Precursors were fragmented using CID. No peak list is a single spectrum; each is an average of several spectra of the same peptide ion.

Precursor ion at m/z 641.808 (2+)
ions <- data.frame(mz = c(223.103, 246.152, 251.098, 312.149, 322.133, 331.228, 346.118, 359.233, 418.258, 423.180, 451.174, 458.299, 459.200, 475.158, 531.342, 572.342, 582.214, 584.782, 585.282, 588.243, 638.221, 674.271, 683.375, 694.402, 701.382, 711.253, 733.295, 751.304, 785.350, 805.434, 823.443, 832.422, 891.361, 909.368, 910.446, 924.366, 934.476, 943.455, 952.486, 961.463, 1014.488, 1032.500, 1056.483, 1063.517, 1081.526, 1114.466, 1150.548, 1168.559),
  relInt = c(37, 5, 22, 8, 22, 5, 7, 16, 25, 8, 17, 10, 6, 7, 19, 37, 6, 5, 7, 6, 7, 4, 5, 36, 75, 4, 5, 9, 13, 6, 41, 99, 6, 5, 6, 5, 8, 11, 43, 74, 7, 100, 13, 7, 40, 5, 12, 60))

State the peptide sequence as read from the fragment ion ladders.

The uncharged mass of the precursor at m/z 641.808 (2+) is 1281.601 Da.

y ions read from the C-terminal end; the starting point is water plus a proton (19.018):
y2 246.152: +227.134 = a gap, perhaps A + R, or L/I + N, or Q + V
y3 359.233: +113.081 = L/I
y4 458.299: +99.066 = V
y5 572.342: +114.043 = N
y6 701.382: +129.040 = E
y7 832.422: +131.040 = M
y8 961.463: +129.041 = E
y9 1032.500: +71.037 = A
From the last y ion to the whole peptide (MH+): 250.11 = a gap, perhaps S + Y

b ions in order from the N-terminus, measured from a proton (1.007):
b2 251.098: +250.091 = a gap, perhaps C + F, or S + Y
b3 322.133: +71.035 = A
b4 451.174: +129.041 = E
b5 582.214: +131.040 = M
b6 711.253: +129.039 = E
b8 924.366: +213.113 = a gap, perhaps G + R, or N + V
Last b ion to MH+ minus water: 340.23 = unidentified residues

Result: [gap 250.091]AEMENVL[gap 227.134], incomplete where a mass is shown. Mass does not tell L from I, so L stands for either.

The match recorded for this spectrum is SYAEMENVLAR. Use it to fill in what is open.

250.091 Da is SY, whose residues add up to 250.095.
227.134 Da is AR, whose residues add up to 227.138.
Total: 1281.602 Da calculated, 1281.601 Da from the precursor.

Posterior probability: 99%
Fragment matches: 1032.500: y9, 832.422: y7, 701.382: y6, 961.463: y8, 223.103: a2, 572.342: y5, 251.098: b2, 322.133: b3, 451.174: b4, 359.233: y3, 943.455: y8-H2O, 458.299: y4, 423.180: a4, 1014.488: y9-H2O, 582.214: b5, 683.375: y6-H2O, 246.152: y2, 924.366: b8, 711.253: b6